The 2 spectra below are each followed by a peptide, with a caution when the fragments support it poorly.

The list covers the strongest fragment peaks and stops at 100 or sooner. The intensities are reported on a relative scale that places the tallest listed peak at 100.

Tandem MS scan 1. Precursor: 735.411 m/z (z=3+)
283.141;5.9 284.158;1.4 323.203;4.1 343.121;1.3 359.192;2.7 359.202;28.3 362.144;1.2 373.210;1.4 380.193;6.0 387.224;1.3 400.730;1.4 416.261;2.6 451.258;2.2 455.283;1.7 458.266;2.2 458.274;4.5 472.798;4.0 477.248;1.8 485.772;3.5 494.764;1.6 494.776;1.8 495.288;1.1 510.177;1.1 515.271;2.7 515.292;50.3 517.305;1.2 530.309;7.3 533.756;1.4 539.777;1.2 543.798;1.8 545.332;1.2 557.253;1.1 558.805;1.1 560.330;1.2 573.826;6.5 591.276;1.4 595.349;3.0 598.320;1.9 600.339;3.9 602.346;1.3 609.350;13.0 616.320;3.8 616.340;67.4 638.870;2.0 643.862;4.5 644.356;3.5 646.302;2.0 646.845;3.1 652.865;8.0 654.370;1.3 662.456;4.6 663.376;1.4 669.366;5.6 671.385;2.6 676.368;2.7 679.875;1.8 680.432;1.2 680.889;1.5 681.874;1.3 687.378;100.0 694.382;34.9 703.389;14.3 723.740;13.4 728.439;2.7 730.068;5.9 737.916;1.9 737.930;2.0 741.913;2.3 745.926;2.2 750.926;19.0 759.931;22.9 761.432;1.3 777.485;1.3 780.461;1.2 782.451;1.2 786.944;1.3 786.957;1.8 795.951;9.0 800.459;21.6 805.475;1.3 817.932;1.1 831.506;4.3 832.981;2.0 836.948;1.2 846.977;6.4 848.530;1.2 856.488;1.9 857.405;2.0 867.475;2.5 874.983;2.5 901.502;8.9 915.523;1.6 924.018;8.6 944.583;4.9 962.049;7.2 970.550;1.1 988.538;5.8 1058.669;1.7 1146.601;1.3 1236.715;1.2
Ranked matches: unidentified

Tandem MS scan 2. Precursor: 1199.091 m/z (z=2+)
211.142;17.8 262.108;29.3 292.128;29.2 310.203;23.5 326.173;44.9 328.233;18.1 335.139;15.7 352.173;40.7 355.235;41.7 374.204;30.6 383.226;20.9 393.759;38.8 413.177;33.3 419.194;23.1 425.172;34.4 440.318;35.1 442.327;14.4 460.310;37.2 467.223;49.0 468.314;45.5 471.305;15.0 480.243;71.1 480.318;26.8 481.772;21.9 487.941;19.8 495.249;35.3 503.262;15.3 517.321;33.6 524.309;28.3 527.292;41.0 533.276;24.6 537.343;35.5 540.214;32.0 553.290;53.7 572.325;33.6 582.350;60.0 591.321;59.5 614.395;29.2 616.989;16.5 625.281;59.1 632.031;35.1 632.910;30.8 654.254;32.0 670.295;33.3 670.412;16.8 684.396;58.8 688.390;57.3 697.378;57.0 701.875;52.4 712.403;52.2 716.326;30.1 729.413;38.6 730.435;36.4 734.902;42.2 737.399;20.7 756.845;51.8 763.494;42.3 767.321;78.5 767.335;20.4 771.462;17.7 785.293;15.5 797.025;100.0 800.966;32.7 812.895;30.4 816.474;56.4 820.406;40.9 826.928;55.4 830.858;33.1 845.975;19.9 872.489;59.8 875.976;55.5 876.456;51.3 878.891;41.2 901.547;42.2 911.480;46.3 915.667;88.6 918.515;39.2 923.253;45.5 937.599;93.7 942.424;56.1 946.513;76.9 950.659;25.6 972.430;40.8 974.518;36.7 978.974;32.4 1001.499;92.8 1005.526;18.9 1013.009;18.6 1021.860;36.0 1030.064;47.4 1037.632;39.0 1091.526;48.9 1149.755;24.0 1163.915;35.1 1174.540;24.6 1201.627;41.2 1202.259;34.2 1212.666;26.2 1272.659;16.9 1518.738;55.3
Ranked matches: unassigned

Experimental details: The sample derives from Rattus norvegicus. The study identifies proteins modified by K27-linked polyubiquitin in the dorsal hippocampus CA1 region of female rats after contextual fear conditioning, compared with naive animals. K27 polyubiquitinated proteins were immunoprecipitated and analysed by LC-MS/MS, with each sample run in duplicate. Experimental condition: strain: Sprague-Dawley; material: dorsal hippocampus CA1; extract: K27 polyubiquitin immunoprecipitation; sex: female. Peptides were produced with trypsin as the protease. Mass spectrometer used: Bruker Daltonics timsTOF series.